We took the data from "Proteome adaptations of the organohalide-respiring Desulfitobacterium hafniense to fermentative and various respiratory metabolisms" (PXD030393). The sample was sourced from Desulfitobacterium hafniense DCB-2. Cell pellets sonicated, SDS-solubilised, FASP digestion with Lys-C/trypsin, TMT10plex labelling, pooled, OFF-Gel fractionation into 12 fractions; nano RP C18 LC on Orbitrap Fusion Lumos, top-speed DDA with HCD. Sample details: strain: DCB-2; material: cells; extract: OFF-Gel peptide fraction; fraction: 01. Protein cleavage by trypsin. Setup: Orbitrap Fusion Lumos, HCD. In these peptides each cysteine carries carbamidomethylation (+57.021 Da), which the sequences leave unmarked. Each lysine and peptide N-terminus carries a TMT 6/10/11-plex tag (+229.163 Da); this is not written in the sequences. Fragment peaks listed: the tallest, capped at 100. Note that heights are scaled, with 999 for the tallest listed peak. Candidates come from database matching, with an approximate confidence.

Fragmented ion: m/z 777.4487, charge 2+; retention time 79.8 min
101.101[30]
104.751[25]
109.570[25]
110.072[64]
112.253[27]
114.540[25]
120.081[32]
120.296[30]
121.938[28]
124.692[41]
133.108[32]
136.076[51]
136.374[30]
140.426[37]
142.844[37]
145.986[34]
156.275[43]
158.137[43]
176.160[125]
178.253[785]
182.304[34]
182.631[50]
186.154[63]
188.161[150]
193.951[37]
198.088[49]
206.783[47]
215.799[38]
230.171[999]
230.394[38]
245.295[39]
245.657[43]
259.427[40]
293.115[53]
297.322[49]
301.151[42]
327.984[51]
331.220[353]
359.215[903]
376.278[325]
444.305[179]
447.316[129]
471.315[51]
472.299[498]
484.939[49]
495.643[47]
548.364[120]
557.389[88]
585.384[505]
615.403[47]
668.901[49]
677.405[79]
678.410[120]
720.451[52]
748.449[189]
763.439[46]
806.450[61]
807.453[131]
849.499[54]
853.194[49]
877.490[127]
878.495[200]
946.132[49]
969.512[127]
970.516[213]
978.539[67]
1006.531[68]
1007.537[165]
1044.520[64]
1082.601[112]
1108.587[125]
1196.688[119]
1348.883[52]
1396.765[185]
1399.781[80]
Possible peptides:
1) EILYEETAK, 0.99
Molecular formula: C65[13C]8H118N12[15N]2O22; Matched intensity: 56%; Cleavages seen: 8 of 8; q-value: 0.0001; Source protein: 23S rRNA (guanine(745)-N(1))-methyltransferase N-terminal domain-containing protein (Dhaf_0279, B8G0S8); Position in protein: 214-222; Protein's organism: Desulfitobacterium hafniense; Measured neutral mass: 1552.883 Da; Stretches of unproven order: none
Assigned peaks: 376.278 y1, 447.316 y2, 548.364 y3, 677.405 y4, 806.450 y5, 969.512 y6, 1082.601 y7, 359.215 b1, 472.299 b2, 585.384 b3, 748.449 b4, 877.490 b5, 1006.531 b6, 331.220 a1, 444.305 a2, 557.389 a3, 720.451 a4, 849.499 a5, 978.539 a6, 293.115 internal-YE, 136.076 Imm-Y, 230.171 tag ion